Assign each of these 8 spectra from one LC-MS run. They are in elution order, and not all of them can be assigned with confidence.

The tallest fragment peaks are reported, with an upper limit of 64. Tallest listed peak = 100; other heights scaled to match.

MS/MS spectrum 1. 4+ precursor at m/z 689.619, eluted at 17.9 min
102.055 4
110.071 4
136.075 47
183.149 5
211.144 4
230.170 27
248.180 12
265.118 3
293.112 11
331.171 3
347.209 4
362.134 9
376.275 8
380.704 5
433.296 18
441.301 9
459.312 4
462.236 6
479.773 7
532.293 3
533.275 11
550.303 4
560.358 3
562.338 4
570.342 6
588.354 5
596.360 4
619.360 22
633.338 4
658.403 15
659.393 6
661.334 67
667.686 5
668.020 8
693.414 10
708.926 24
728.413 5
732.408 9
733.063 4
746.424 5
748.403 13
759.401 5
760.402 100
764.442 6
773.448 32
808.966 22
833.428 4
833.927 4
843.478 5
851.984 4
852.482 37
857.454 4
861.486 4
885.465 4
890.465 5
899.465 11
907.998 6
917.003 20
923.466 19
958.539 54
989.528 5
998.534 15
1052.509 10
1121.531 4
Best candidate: (+229.16)-TSN(+0.98)QVYESAETK(+229.16)PLEGEGK(+229.16)
Estimated probability: 85%
Next best: (+229.16)-TSNQ(+0.98)VYESAETK(+229.16)PLEGEGK(+229.16) - 10%
These differ only in where the modification sits.
Ions assigned, taking the likeliest candidate:
760.402	b5
661.334	b4
958.539	y7
136.075	imm. Y
852.482	y12++
773.448	y10++
230.170	cleaved tag
708.926	y9++
808.966	y11++
619.360	y4
917.003	y13++
923.466	b6
433.296	y2
998.534	y14++
658.403	y8++
748.403	y5
533.275	b3
899.465	b12++
293.112	int(YE)
1052.509	b7
732.408	a5
441.301	int(TK(+229.16)-H2O)
376.275	y1
479.773	y7++
659.393	int(AETK(+229.16))
907.998	y13-H2O++
764.442	y10-H2O++
570.342	int(ETK(+229.16)-H2O)
843.478	y6-H2O
989.528	y14-H2O++
588.354	int(ETK(+229.16))
183.149	int(PL-CO)
890.465	b12-H2O++
459.312	int(TK(+229.16))
861.486	y6
562.338	y3
633.338	a4
1121.531	b8-H2O
211.144	int(PL)
102.055	imm. E
265.118	int(YE-CO)

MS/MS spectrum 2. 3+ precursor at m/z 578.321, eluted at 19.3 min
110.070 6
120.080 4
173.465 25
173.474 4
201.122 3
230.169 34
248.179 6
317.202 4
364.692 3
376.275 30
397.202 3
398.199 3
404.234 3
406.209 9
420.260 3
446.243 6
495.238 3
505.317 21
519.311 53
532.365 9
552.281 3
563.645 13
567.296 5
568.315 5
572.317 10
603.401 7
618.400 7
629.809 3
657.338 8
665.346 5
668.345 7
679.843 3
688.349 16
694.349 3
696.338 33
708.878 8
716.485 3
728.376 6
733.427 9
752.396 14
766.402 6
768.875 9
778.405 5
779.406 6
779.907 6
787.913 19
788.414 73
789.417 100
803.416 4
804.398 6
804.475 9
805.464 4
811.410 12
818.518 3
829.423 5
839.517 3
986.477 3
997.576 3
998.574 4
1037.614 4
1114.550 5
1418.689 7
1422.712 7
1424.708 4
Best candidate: (+229.16)-ESPNATVADLEK(+229.16) as its M+1 isotope
Estimated probability: 98%
Ions assigned:
230.169	cleaved tag
376.275	y1
505.317	y2
811.410	b6-H2O
572.317	precursor-NH3+++
733.427	y4
657.338	b4
618.400	y3
728.376	b5
446.243	b2
829.423	b6
1114.550	b9

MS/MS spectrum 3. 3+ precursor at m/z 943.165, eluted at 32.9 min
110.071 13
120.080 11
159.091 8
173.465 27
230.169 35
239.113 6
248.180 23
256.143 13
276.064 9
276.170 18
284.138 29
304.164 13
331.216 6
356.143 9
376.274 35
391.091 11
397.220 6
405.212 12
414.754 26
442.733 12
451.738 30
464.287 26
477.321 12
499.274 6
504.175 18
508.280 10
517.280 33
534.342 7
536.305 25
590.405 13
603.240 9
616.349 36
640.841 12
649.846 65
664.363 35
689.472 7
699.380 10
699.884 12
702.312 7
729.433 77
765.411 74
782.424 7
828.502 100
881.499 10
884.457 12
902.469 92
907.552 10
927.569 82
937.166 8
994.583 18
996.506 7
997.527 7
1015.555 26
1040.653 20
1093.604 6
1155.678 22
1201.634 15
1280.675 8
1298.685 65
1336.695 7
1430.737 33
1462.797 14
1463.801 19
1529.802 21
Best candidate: (+229.16)-TADVIVVLDC(+57.02)DVPWIHTQC(+57.02)K(+229.16)
Estimated probability: 99%
Ions assigned:
828.502	b6
902.469	y5
927.569	b7
729.433	b5
765.411	y4
1298.685	y8
649.846	y8++
616.349	b4
376.274	y1
230.169	cleaved tag
664.363	y3
517.280	b3
1430.737	b11
451.738	y5++
284.138	int(PW)
1015.555	y6
536.305	y2
1155.678	b9
1529.802	b12
1040.653	b8
504.175	int(LDC(+57.02)D)
1201.634	y7
110.071	imm. H
256.143	int(PW-CO)
699.884	y9++ iso1
442.733	y5-H2O++
884.457	y5-H2O
640.841	y8-H2O++
391.091	int(DC(+57.02)D)
508.280	y6++
699.380	y9++
276.064	int(DC(+57.02))
937.166	precursor-H2O+++
159.091	imm. W
1280.675	y8-H2O
397.220	int(PWI)
239.113	int(HT)
331.216	b1
499.274	b3-H2O

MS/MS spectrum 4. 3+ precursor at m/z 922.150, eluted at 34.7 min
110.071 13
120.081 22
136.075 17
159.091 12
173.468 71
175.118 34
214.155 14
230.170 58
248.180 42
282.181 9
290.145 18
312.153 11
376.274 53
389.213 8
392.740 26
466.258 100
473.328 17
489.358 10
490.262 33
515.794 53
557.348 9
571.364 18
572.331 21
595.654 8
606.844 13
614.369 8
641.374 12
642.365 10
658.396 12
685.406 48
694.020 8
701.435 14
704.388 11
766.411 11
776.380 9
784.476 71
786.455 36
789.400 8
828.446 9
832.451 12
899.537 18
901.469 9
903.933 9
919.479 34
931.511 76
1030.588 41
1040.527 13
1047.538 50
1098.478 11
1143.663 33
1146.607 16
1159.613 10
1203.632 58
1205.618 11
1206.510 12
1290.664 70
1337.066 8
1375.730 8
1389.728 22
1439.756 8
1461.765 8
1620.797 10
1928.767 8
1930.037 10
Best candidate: (+229.16)-VLDGAVM(+15.99)VLC(+57.02)AVSGVQSQTITVDR as its M+1 isotope
Estimated probability: 90%
Ions assigned:
931.511	b7
784.476	b6
1290.664	y12
230.170	cleaved tag
1203.632	y11
1047.538	y9
685.406	b5
1030.588	b8
919.479	y8
175.118	y1
490.262	y4
1143.663	b9
1389.728	y13
290.145	y2
1146.607	y10
832.451	y7
704.388	y6
1620.797	y15
557.348	b3
901.469	y8-H2O
389.213	y3
614.369	b4

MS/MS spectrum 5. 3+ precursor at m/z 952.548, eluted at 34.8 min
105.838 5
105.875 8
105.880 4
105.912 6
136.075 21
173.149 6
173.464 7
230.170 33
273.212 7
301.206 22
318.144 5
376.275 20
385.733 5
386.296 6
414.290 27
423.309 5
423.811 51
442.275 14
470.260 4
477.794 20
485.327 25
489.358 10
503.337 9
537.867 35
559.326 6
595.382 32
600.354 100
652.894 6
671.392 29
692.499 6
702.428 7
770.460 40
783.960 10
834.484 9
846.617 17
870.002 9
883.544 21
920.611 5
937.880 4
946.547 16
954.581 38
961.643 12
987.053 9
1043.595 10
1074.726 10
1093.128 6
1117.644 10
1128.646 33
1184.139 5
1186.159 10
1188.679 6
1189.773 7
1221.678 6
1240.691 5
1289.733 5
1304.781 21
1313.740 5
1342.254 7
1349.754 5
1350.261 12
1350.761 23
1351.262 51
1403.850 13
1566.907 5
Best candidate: (+229.16)-ALAN(+0.98)AVLAYATYVDDLDK(+229.16)LK(+229.16)
Estimated probability: 99%
Ions assigned:
600.354	b4
423.811	y3++
770.460	b6
954.581	b8
537.867	y5++
230.170	cleaved tag
1128.646	y16++
595.382	y6++
671.392	b5
414.290	b2
485.327	b3
301.206	b1
883.544	b7
1304.781	y7
136.075	imm. Y
376.275	y1
846.617	y3
946.547	precursor-H2O+++
1403.850	y8
961.643	y4
489.358	y2
1117.644	b9
783.960	y9++
1043.595	y14++
1186.159	y17++
1074.726	y5
987.053	y13++
834.484	y10++
870.002	y11++
702.428	y8++
273.212	a1
1093.128	y15++
1221.678	y18++
652.894	y7++
1188.679	b10
386.296	a2
1566.907	y9
1289.733	b11
1184.139	b18++
1240.691	b19++

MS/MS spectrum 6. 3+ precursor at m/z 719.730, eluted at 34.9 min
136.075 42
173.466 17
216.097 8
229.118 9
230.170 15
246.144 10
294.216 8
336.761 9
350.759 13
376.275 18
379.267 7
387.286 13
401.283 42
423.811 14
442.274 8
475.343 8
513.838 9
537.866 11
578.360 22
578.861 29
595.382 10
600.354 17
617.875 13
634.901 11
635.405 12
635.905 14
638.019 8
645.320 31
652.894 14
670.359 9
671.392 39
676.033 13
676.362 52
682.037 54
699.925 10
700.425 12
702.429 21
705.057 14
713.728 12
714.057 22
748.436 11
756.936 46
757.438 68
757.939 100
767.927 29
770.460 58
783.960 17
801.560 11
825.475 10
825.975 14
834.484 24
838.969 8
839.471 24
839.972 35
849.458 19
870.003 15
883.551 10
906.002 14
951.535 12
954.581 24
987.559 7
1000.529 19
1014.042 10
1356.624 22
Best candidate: (+229.16)-K(+229.16)LTPQEIEDYLTNL, carrying a sodium ion in place of a proton (+21.982 Da) at an undetermined site
Estimated probability: 90%
Ions assigned:
136.075	imm. Y
401.283	b3++
578.861	b6++ iso1
767.927	b9++
1356.624	y11
578.360	b6++
714.057	precursor-NH3+++
849.458	b10++
230.170	cleaved tag
635.905	b7++ iso2
906.002	b11++
350.759	b2++
635.405	b7++ iso1
713.728	precursor-H2O+++
801.560	b3
634.901	b7++
246.144	y2
229.118	y2-NH3
513.838	b5++
294.216	b1++

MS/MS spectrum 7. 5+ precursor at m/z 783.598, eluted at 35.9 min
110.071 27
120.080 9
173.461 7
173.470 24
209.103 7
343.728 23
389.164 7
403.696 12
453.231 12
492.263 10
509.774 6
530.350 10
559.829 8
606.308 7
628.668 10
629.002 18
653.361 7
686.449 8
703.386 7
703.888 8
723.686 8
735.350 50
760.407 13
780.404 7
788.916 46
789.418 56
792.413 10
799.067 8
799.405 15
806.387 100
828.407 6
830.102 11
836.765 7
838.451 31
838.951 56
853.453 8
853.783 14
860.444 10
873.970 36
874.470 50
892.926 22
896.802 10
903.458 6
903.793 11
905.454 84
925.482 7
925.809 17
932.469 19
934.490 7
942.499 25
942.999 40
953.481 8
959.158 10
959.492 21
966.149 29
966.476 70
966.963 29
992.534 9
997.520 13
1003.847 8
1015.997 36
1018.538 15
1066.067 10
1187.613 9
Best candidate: (+229.16)-FDGGEAVITSEAINEFVHAVGNTGEAFVDRPGK(+229.16) with a sodium ion in place of a proton (+21.982 Da); the site is not settled
Estimated probability: 90%
Ions assigned:
806.387	b6
905.454	b7
966.476	y25+++ iso1
838.951	y14++ iso1
789.418	y13++ iso1
735.350	b5
874.470	y15++ iso1
788.916	y13++
942.999	y16++ iso1
873.970	y15++
838.451	y14++
966.149	y25+++
110.071	imm. H
942.499	y16++
343.728	y4++
932.469	y24+++
629.002	y16+++ iso1
1018.538	b8
799.405	y20+++ iso1
760.407	y12++
903.793	y23+++ iso1
628.668	y16+++
492.263	b2
530.350	y3
860.444	y22+++
120.080	imm. F
703.888	y11++ iso1
1003.847	y26+++
799.067	y20+++
686.449	y4
559.829	y8++
836.765	y21+++
703.386	y11++
780.404	y13-NH3++
389.164	int(TSEA)
209.103	int(HA)
606.308	b4
903.458	y23+++

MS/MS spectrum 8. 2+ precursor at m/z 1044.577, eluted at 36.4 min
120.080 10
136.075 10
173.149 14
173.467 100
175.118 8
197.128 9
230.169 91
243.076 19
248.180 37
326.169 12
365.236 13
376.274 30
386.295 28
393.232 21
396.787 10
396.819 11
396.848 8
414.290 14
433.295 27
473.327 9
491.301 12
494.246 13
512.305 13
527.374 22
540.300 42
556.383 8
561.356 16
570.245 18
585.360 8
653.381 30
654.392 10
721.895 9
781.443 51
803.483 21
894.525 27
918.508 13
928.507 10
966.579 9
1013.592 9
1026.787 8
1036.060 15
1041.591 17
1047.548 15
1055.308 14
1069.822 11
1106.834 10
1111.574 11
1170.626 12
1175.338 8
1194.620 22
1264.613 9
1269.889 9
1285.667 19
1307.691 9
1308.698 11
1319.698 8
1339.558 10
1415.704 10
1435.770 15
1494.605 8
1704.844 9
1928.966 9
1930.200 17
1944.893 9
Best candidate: (+229.16)-YFIQLFEDE(+57.02)LQK(+229.16)
Estimated probability: 35%
Ions assigned:
230.169	cleaved tag
781.443	b4
540.300	b2
653.381	b3
376.274	y1
894.525	b5
1194.620	y7
803.483	y4
393.232	b1
1285.667	b8
1041.591	b6
1036.060	precursor-NH3++
1047.548	y6
1435.770	y9
512.305	a2
918.508	y5
365.236	a1
1170.626	b7
1308.698	y8 iso1
136.075	imm. Y
120.080	imm. F
1013.592	a6
1307.691	y8

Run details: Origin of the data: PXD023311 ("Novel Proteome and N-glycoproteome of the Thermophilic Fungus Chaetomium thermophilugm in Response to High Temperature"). The sample originates from Thermochaetoides thermophila. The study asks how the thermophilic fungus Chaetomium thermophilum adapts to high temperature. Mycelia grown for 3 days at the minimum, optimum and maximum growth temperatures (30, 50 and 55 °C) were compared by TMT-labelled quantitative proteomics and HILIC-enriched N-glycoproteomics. Experimental condition: strain: CGMCC 3.17990; material: mycelium; medium: CCM medium; time: 3 days growth; temperature: 30, 50 and 55 °C mixed in one TMT set; fraction: 5. Enzyme: trypsin. Instrument used: Q Exactive Plus. Fragmentation used: HCD.